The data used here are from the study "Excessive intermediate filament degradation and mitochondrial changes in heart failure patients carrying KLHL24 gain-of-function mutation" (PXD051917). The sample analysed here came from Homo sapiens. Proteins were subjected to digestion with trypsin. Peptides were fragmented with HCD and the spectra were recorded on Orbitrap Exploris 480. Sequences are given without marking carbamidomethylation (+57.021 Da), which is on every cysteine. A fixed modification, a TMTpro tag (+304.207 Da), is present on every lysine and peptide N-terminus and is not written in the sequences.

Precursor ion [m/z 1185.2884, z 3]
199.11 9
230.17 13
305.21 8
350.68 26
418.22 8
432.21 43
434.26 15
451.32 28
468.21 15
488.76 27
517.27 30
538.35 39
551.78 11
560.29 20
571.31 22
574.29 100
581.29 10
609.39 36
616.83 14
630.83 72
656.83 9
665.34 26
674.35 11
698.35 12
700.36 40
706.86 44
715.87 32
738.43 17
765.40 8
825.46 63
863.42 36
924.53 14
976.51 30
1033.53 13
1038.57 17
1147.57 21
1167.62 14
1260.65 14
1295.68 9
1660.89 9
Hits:
1. EHEYLGNLSTVLPTEGTLQENVSEASK	confident, 99%
PTMs: only the fixed ones | Molecular formula: C142[13C]14H251N35[15N]4O54 | Theoretical neutral mass: 3552.8445 Da | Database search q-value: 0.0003 | Neutral mass: 3552.843 Da
Peak annotations: {"y1": 451.32, "y2": 538.35, "y3": 609.39, "y4": 738.43, "y5": 825.46, "y6": 924.53, "y7": 1038.57, "y8": 1167.62, "y9": 1295.68, "b1": 434.26, "b2": 571.31, "b3": 700.36, "b3++": 350.68, "b4": 863.42, "b4++": 432.21, "b5": 976.51, "b5++": 488.76, "b6": 1033.53, "b6++": 517.27, "b7": 1147.57, "b7++": 574.29, "b8": 1260.65, "b8++": 630.83, "b9++": 674.35, "b12": 1660.89, "b9-H2O++": 665.34, "b10-H2O++": 715.87, "b11-H2O++": 765.40, "int(PT)": 199.11, "whole tag": 305.21}